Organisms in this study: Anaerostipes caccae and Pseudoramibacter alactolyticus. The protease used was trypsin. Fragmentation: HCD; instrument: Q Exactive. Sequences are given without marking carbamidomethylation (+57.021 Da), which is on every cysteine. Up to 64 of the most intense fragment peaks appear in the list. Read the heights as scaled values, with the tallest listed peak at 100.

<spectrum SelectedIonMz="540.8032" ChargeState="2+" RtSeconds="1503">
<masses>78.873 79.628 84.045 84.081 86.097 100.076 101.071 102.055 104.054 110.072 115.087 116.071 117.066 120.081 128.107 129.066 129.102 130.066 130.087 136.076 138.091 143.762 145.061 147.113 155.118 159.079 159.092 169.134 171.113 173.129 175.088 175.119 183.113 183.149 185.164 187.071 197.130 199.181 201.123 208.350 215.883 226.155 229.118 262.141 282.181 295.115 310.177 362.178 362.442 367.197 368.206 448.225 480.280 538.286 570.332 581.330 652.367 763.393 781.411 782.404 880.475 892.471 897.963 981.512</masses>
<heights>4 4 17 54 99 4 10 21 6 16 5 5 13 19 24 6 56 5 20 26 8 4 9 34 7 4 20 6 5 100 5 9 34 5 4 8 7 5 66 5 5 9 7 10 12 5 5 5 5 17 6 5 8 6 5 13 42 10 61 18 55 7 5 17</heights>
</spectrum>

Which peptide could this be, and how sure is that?
VTVEATIGYK
Estimated probability: 99%
Alternative assignments: nothing close

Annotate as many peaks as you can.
{"immonium E-H2O": 84.045, "immonium K-NH3": 84.081, "immonium L/I": 86.097, "immonium E": 102.055, "y(1)-H2O": 129.102, "y(1)-NH3": 130.087, "immonium Y": 136.076, "y(1)": 147.113, "internal IG": 171.113, "a(2)": 173.129, "b(2)-H2O": 183.113, "b(2)": 201.123, "internal VE": 229.118, "b(3)-H2O": 282.181, "y(2)": 310.177, "y(3)": 367.197, "y(4)": 480.280, "y(5)": 581.330, "y(6)": 652.367, "y(7)-H2O": 763.393, "y(7)": 781.411, "y(8)": 880.475}

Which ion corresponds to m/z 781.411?
The identity of the m/z 781.411 peak is y(7): the last 7 residues (EATIGYK), charge 1+.